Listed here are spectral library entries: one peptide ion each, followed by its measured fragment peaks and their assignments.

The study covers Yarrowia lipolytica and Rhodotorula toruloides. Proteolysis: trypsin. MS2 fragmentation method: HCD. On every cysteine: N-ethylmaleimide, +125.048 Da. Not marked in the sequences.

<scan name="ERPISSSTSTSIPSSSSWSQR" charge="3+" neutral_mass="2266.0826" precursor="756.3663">
<mzs>153.064 175.118 185.091 390.208 411.707 420.712 455.224 464.228 473.233 502.231 505.745 506.250 511.238 514.750 540.257 549.265 558.270 582.251 615.317 655.769 663.323 750.355 761.299 837.387 858.431 924.418 927.453 945.466 1003.462 1004.453 1021.470 1092.466 1115.533 1133.543 1134.547 1163.494 1218.636 1246.629 1247.634 1310.551</mzs>
<intensities>21 24 24 24 27 42 35 56 22 23 30 33 274 33 50 147 99 44 28 26 34 33 24 69 46 82 23 25 35 45 999 31 206 102 110 31 84 167 169 24</intensities>
<ann>"" "y(1)" "internal-PS" "y(3)" "" "b(8)-18^2+" "" "b(9)-18^2+" "b(9)^2+" "y(9)-18^2+" "" "" "y(9)^2+" "b(10)-18^2+" "" "" "y(4)-18" "" "" "" "y(5)" "y(6)" "" "y(7)" "b(8)" "y(8)" "b(9)-18" "b(9)" "y(9)-18" "y(9)-17" "y(9)" "" "b(11)-18" "b(11)" "y(10)" "" "a(12)" "b(12)" "b(12) isotope" ""</ann>
</scan>
Estimated confidence: very strong

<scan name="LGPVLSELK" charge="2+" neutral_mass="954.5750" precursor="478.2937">
<mzs>113.071 127.086 130.086 131.081 143.117 147.112 159.076 169.133 171.112 178.315 183.149 197.128 198.087 202.082 211.144 246.181 254.149 260.197 287.171 315.166 324.227 358.208 359.265 367.233 393.241 421.752 423.295 438.270 468.800 476.270 526.289 569.401 589.355 682.487 688.423 739.506 785.475 796.527 842.496 883.558</mzs>
<intensities>37 42 30 168 52 103 169 158 89 59 41 83 52 32 44 36 42 99 38 37 52 45 38 32 999 91 31 37 36 146 36 390 380 39 202 102 211 444 352 88</intensities>
<ann>"" "" "y(1)-17" "" "a(2)" "y(1)" "" "internal-PV-28" "b(2)" "" "" "internal-PV" "" "" "" "" "internal-GPV" "y(2)" "" "" "" "" "" "b(4)" "y(7)^2+" "y(8)^2+" "" "" "" "y(4)" "internal-PVLSE" "" "y(5)" "" "y(6)" "" "y(7)" "" "y(8)" ""</ann>
</scan>
Estimated confidence: very strong

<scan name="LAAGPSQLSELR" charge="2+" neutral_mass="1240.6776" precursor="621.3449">
<mzs>120.080 136.074 157.133 175.118 178.324 185.127 201.085 242.150 249.158 256.164 277.154 288.202 303.176 348.191 456.740 465.256 475.225 477.235 493.766 504.277 520.276 529.285 546.262 564.805 598.288 612.339 617.301 667.345 673.328 745.422 764.367 829.380 832.449 893.411 929.503 964.448 986.524 1057.564 1077.528 1128.604</mzs>
<intensities>46 498 150 84 99 282 54 45 792 52 445 73 371 147 49 471 192 78 268 193 49 294 244 71 50 44 283 42 71 83 480 52 132 346 391 999 461 321 89 71</intensities>
<ann>"" "" "a(2)" "y(1)" "" "b(2)" "" "" "" "b(3)" "" "y(2)" "" "" "y(8)-17^2+" "y(8)^2+" "" "" "y(9)^2+" "y(4)" "y(10)-18^2+" "y(10)^2+" "" "y(11)^2+" "" "p-18^2+" "" "" "" "y(6)" "" "" "y(7)" "" "y(8)" "" "y(9)" "y(10)" "" "y(11)"</ann>
</scan>
Estimated confidence: very strong

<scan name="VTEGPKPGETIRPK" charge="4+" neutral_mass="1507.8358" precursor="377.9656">
<mzs>127.087 129.102 140.070 155.081 159.113 168.066 173.129 175.119 178.324 185.091 186.124 201.123 203.103 222.656 226.155 231.098 276.166 283.178 347.918 366.217 389.254 400.268 430.912 449.263 459.296 470.598 473.259 513.353 526.301 548.282 581.826 590.349 614.403 645.865 654.870 687.397 769.430 800.461 879.499 897.519</mzs>
<intensities>192 288 128 165 99 78 116 138 94 76 75 118 458 176 271 170 73 180 73 70 76 110 175 213 124 97 80 129 133 70 72 861 205 165 189 88 68 169 68 999</intensities>
<ann>"internal-GP-28" "y(1)-18" "" "internal-GP" "" "" "a(2)" "" "" "" "" "b(2)" "internal-TE-28" "" "y(2)-18" "internal-TE" "" "internal-GPK" "" "" "" "y(3)" "" "y(8)^2+" "" "y(13)^3+" "" "y(4)" "" "" "" "y(11)^2+" "y(5)" "y(12)-18^2+" "y(12)^2+" "" "" "y(7)" "" "y(8)"</ann>
</scan>
Estimated confidence: very strong